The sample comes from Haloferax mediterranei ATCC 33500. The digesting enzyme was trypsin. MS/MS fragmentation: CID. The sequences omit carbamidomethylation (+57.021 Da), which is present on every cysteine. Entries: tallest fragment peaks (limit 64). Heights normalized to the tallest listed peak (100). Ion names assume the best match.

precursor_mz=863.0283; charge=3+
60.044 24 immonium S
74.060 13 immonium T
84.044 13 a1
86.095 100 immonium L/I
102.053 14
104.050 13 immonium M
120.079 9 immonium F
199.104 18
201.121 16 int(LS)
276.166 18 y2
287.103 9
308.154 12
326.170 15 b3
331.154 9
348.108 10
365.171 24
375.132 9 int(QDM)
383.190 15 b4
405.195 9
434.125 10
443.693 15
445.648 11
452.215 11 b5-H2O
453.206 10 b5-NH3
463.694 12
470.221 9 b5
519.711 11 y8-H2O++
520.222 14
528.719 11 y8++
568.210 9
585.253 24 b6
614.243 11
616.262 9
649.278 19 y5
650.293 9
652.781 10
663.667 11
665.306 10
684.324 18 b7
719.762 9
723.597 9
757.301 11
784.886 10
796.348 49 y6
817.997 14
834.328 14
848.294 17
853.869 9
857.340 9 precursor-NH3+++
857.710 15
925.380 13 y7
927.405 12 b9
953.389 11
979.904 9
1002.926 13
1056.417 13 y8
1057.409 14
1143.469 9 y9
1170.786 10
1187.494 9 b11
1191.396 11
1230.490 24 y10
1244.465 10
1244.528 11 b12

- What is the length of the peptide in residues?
  Its length is 23 residues.

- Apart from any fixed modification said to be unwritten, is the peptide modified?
  Yes. Mods: cyclisation to pyroglutamate on the N-terminus.

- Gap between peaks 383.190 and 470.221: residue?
  Gap: 87.031 | Match: serine (S) | Residue mass: 87.032

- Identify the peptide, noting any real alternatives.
  [Gln->pyro-Glu]-QLTGSDVQDMEGLSSMEFDEETR 0.99

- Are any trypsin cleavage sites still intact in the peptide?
  The peptide contains none.

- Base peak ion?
  m/z 86.095 is labelled immonium L/I, which refers to the immonium ion of leucine or isoleucine.

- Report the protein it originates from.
  Phosphoesterase (hflC, I3R2N0), residues 291 to 313.

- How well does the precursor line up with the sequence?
  The theoretical value, m/z 863.0319, yields a relative error of -4.1 ppm.